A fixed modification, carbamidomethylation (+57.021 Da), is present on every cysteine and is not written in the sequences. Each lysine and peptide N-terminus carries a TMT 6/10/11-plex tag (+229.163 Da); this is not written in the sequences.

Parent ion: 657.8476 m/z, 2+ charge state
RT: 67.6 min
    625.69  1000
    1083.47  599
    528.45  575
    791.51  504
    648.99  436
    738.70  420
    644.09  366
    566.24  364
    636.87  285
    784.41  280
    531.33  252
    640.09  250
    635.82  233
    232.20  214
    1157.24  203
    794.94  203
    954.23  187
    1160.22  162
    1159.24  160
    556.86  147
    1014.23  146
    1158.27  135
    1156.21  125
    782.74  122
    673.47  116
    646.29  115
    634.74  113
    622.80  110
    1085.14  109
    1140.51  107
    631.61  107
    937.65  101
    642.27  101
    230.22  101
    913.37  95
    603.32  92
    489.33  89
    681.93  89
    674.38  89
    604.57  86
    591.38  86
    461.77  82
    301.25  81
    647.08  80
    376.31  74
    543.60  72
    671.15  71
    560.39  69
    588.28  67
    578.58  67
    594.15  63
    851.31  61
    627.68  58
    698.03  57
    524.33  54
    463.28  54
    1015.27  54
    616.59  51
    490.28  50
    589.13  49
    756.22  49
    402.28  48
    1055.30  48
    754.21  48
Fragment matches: 232.20 (y2) | 524.33 (y4) | 671.15 (y5) | 784.41 (y6) | 913.37 (y7) | 1014.23 (y8) | 301.25 (b1) | 402.28 (b2) | 531.33 (b3) | 644.09 (b4) | 791.51 (b5) | 1083.47 (b7) | 1140.51 (b8) | 648.99 (precursor-H2O^2) | 1015.27 (y8 13C)
ID: ATELFYEGR
Chance of being right: 99%
Mods: only the fixed ones
Elemental formula: C57[13C]4H92N13[15N]O18
Share of listed intensity explained: 32%
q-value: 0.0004
Protein's organism: Homo sapiens
Neutral mass: 1313.681 Da

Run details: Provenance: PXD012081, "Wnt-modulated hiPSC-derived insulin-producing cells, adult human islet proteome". This one is from Homo sapiens. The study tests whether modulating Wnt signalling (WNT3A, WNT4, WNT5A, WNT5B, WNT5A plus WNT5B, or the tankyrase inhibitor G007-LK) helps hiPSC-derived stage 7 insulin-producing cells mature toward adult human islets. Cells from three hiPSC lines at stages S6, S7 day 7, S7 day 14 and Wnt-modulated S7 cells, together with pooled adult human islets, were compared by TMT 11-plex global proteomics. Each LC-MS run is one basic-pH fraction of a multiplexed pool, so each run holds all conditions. Sample conditions: run type: fraction series; material: hiPSC-derived pancreatic endocrine cells and adult pancreatic islets (mixed in TMT pool); extract: basic pH reversed-phase peptide fraction. The peptides result from digestion with trypsin. Instrument and fragmentation method: Orbitrap Fusion, CID. Fragment masses are of low resolution, good to about 0.5 m/z.